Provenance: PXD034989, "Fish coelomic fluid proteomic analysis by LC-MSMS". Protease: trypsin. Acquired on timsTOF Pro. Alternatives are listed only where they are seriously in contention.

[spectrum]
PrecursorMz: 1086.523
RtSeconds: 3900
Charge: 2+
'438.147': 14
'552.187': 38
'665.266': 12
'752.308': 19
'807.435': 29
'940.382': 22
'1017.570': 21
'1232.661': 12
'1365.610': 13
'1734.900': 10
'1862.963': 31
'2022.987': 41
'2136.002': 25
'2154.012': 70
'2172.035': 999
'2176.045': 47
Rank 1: LSHPALSTPLSQSTSLNQC[Carbamidomethyl]M
Confidence: 90%
Calculated monoisotopic mass: 2171.0351 Da
Neutral mass: 2171.031 Da
Fragment annotation: 438.147 [y3], 552.187 [y4], 752.308 [y6], 940.382 [y8], 1365.610 [y12], 807.435 [b8], 1017.570 [b10], 1232.661 [b12], 1734.900 [b17], 1862.963 [b18], 2022.987 [b19], 2172.035 [precursor]